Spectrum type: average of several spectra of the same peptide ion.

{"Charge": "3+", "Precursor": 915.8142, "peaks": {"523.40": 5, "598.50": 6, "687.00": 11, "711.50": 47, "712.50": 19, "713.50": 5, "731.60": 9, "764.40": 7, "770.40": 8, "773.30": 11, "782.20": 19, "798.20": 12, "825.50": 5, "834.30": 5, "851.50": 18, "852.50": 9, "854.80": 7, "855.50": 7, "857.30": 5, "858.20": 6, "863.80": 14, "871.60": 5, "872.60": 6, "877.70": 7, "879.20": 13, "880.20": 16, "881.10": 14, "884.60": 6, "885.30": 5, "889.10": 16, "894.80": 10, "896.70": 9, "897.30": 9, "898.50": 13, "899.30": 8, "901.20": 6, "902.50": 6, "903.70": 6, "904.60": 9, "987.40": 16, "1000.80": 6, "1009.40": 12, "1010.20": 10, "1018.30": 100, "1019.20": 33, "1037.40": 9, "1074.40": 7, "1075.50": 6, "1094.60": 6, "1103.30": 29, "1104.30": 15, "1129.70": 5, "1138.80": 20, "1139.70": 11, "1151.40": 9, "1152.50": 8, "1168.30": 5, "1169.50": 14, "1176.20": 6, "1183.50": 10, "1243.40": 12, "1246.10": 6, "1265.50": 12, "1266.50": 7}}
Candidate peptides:
1) LKEVAGIPLM[+15.9949]DPTVNNWSQIQTFK: high
Elemental formula: C124H197N31O37S
Monoisotopic mass: 2744.4207 Da
Matched intensity: 44%
Marked peaks: 598.50 b6+, 711.50 b7+, 712.50 b7+ 13C, 764.40 y6+, 782.20 y13++, 798.20 b15++, 851.50 y7+, 852.50 y7+ 13C, 1018.30 y17++, 1037.40 y8+, 1103.30 y19++ or b20-H2O++, 1138.80 y20++, 1151.40 y9+, 1176.20 b21++, 1183.50 b11+, 1265.50 y10+, 1266.50 y10+ 13C

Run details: The analysed material came from Rattus norvegicus. MS/MS fragmentation: CID. Fragment tolerance: 0.5 m/z.